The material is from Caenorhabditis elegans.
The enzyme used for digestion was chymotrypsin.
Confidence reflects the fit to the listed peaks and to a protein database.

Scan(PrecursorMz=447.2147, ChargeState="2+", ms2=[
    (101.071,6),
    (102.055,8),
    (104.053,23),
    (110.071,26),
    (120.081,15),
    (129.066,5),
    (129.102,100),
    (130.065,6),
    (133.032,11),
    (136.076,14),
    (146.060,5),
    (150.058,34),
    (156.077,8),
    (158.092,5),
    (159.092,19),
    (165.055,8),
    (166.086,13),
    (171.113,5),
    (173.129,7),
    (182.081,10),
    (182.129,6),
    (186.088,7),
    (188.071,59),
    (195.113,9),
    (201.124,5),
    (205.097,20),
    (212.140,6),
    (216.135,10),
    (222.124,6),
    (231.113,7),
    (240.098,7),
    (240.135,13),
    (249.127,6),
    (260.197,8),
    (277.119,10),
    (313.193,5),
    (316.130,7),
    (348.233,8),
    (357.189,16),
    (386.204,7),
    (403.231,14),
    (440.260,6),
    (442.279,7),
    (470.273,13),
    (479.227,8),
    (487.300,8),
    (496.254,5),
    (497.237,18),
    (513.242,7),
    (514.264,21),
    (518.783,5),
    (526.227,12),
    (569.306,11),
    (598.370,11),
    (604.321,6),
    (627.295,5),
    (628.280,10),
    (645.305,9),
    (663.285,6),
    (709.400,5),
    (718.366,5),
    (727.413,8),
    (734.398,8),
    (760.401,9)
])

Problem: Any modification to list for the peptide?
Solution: No, nothing to report.

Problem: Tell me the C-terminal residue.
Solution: Methionine (M).

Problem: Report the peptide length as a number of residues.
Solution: Its length is 7 residues.

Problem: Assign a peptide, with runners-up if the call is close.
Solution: KEQQMVM
Estimated confidence: 99%

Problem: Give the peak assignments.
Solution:
150.058	y1
104.053	immonium M
514.264	b4
497.237	b4-NH3
240.135	b2-H2O
628.280	b5-NH3
645.305	b5
102.055	immonium E
386.204	b3
249.127	y2
101.071	immonium Q
627.295	b5-H2O
496.254	b4-H2O

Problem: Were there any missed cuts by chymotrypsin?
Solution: The peptide contains none.